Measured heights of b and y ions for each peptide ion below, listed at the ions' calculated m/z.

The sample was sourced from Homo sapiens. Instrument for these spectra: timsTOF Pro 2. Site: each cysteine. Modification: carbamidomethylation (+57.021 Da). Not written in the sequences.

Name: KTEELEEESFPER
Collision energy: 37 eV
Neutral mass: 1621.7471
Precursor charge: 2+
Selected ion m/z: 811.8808
m/z,I,ion
401.214,84,y3
488.235,58,b4
601.319,79,b5
635.315,67,y5
730.362,100,b6
764.357,29,y6
859.404,51,b7
893.400,21,y7
1022.443,61,y8
1393.612,79,y11

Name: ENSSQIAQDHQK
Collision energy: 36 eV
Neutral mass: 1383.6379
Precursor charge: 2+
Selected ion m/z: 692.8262
m/z,I,ion
275.171,94,y2
412.230,64,y3
527.257,66,y4
726.353,77,y6
839.437,64,y7
967.496,48,y8
1054.528,100,y9
1141.560,59,y10
1255.603,11,y11

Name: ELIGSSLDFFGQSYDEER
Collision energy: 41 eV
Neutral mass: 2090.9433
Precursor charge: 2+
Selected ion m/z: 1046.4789
m/z,I,ion
700.388,70,b7
798.326,56,y6
815.415,96,b8
983.406,100,y8
1130.475,52,y9
1592.686,73,y13

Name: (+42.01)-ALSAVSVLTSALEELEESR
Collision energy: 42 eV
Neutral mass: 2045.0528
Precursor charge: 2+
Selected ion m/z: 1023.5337
m/z,I,ion
571.309,68,b6
670.377,51,b7
783.461,100,b8
1075.527,54,y9
1263.606,34,y11
1376.690,82,y12
1475.759,34,y13

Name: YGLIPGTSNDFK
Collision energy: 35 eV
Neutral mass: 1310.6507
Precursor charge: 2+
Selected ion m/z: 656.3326
m/z,I,ion
221.092,26,b2
334.176,50,b3
447.260,21,b4
523.251,16,y4
610.283,28,y5
711.331,16,y6
768.352,29,y7
789.414,22,b8
865.405,100,y8
978.489,24,y9

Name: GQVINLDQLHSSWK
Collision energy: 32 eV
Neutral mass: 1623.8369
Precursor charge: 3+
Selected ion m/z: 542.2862
m/z,I,ion
285.156,100,b3
507.256,97,y4
644.315,83,y5
670.852,83,y11++
757.399,53,y6
885.458,54,y7
1000.485,55,y8

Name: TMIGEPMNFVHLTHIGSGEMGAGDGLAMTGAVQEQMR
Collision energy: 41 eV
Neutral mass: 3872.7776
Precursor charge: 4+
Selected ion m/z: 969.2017
m/z,I,ion
233.095,100,b2
346.180,69,b3
532.244,57,b5
685.833,51,b12++
691.319,83,y5
790.388,50,y6
861.425,54,y7
861.429,90,b15++
918.446,70,y8
961.966,47,b18++
1019.494,41,y9
1150.534,14,y10
1221.571,74,y11
1242.061,90,b24++
1270.572,71,b25++
1327.114,36,b26++
1506.704,79,y14

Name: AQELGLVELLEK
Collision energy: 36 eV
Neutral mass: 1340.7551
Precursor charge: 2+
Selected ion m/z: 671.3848
m/z,I,ion
276.155,72,y2
329.146,100,b3
389.239,64,y3
502.324,96,y4
631.366,71,y5
730.435,90,y6
840.446,60,b8
843.519,34,y7
900.540,50,y8
1013.624,68,y9
1142.667,55,y10
1270.725,29,y11